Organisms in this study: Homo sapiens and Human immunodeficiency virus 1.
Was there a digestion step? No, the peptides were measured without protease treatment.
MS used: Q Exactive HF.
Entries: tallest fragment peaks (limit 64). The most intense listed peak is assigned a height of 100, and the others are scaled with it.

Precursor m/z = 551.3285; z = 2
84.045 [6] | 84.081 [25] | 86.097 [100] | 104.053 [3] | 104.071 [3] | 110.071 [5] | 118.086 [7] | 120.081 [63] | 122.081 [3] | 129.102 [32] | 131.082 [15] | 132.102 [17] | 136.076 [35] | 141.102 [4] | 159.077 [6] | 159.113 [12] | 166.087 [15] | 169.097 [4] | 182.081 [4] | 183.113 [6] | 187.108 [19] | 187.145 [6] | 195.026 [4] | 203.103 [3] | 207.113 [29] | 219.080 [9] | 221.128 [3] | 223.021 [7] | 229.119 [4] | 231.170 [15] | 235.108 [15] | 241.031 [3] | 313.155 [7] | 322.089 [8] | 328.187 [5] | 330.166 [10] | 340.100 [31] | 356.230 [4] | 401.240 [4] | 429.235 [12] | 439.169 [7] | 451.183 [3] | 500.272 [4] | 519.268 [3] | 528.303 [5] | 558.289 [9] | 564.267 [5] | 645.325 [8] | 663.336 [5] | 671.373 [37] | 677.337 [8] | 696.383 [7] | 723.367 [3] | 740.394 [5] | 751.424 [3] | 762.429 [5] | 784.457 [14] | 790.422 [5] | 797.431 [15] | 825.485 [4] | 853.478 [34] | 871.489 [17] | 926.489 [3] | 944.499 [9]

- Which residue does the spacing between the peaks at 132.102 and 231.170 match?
  Observed 99.068, residue mass 99.068, matched to valine (V).

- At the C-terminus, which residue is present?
  L/I, leucine or isoleucine.

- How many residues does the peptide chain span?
  Residues: 10.

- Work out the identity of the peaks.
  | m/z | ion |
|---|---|
| 84.045 | immonium Q-NH3 |
| 84.081 | immonium K-NH3 |
| 86.097 | immonium L/I |
| 132.102 | y1 |
| 231.170 | y2 |
| 356.230 | b3 |
| 429.235 | internal SDLI |
| 558.289 | b5 |
| 671.373 | b6 |
| 784.457 | b7 |
| 853.478 | b8-H2O |
| 871.489 | b8 |

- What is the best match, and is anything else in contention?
  KQVSDLISVL, 99%
Probably co-isolated: SAFTNRIFF, 2+, precursor 551.79. Ions: b2 159.077, y1 166.087, y2 313.155, b6 677.337, y5 696.383, b7 790.422, y6 797.431, y7 944.499